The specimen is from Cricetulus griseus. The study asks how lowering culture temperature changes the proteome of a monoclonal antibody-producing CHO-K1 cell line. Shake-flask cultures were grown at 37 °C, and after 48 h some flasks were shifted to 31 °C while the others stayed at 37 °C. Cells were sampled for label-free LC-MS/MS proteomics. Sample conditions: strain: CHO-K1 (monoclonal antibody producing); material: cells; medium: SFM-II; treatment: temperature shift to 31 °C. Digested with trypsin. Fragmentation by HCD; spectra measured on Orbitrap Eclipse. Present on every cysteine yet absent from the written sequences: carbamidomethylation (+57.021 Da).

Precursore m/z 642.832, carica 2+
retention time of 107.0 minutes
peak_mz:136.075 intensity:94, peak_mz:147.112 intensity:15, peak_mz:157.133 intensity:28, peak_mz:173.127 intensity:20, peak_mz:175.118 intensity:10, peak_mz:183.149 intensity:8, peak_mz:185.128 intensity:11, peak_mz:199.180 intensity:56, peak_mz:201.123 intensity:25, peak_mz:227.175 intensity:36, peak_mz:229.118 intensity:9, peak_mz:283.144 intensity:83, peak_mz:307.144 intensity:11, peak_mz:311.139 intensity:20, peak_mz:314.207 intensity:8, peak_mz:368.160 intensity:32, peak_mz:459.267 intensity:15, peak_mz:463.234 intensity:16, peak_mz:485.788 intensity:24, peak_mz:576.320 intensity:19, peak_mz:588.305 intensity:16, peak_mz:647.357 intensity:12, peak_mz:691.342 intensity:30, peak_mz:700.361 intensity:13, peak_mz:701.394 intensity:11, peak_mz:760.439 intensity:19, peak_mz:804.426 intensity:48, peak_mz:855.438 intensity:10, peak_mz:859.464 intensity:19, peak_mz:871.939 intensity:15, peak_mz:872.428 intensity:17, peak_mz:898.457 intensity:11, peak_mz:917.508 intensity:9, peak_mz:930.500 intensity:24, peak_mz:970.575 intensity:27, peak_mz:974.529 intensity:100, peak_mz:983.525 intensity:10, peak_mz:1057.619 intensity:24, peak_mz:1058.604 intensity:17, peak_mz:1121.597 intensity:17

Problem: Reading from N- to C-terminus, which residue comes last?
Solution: K, lysine.

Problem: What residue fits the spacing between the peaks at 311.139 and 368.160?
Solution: Subtraction gives 57.021, which matches the residue mass of glycine (G) (57.021).

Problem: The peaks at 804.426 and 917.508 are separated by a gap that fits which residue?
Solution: Gap 113.082: leucine or isoleucine (L/I), residue mass 113.084.

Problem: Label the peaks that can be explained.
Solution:
mz,ion
136.075,Imm-Y
147.112,y1
199.180,internal LL-CO
201.123,internal LD-CO
227.175,internal LL
229.118,internal LD
283.144,a2
311.139,b2
368.160,b3
463.234,y4
576.320,y5
691.342,y6
804.426,y7
917.508,y8
974.529,y9
1121.597,y10

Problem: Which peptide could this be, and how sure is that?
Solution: YFGLLDICGVK
Confidence in the match: firm

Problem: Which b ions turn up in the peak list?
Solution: b2 and b3.